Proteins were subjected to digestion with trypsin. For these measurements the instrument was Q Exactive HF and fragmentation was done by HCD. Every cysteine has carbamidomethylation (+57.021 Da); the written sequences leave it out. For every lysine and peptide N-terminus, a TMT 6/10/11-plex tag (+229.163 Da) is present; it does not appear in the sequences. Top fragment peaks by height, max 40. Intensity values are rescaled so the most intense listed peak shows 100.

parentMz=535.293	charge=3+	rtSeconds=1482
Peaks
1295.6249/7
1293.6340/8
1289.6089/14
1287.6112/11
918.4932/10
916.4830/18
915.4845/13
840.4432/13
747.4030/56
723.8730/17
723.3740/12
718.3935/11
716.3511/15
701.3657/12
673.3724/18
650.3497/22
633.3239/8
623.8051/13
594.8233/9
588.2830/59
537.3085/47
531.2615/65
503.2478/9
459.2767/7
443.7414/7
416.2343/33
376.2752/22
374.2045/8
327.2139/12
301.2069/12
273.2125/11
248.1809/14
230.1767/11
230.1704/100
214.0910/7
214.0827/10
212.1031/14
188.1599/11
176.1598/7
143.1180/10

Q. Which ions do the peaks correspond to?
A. whole tag (230.1704), b_3 (531.2615), b_4 (588.2830), y_4 (747.4030), y_7++ (537.3085), b_2 (416.2343), y_1 (376.2752), y_3 (650.3497), a_5 (673.3724), int(PN) (212.1031), b_6-NH3 (840.4432), b_5 (701.3657), b_1 (301.2069), int(GLR) (327.2139), a_1 (273.2125), y_8++ (594.8233), y_3-NH3 (633.3239), y_4++ (374.2045), y_5-NH3++ (443.7414)

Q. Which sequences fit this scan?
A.
1. ADDGLRPNCK (prob. 99%)